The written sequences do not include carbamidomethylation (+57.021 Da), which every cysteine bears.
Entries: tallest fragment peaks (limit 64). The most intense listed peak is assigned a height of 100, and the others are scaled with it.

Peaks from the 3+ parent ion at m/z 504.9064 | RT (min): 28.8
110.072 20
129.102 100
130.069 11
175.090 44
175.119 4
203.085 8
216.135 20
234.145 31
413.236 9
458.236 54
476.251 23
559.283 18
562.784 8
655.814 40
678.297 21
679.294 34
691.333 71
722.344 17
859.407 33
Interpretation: MAGEHKHYTPGER [99%]
Monoisotopic mass: 1511.6939 Da | Error: +2.3 ppm | Intensity explained: 56% | Cleavages seen: 8 of 12 | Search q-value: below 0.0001 | Protein match: Omega-amidase YafV (PP_0859, Q88PJ1) | Protein positions: 121-133 | Taxon: Pseudomonas putida | Neutral mass: 1511.697 Da | Stretches of unproven order: G3-E4, H5-K6, P10-E12
Peaks accounted for:
110.072  imm(H)
175.090  a2
175.119  y1
203.085  b2
458.236  y4
559.283  y5
562.784  y9 2+
655.814  y11 2+
691.333  y12 2+
722.344  y6
859.407  y7

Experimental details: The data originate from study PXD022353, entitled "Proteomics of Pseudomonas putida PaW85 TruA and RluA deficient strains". organism=Pseudomonas putida KT2440. Conditions of this sample: strain: PaW85 (KT2440 isogenic); material: whole cells; genotype: rluA deletion; medium: M9 glucose + casamino acids; time: mid-log phase. Digest: trypsin. Instrument used: LTQ Orbitrap XL.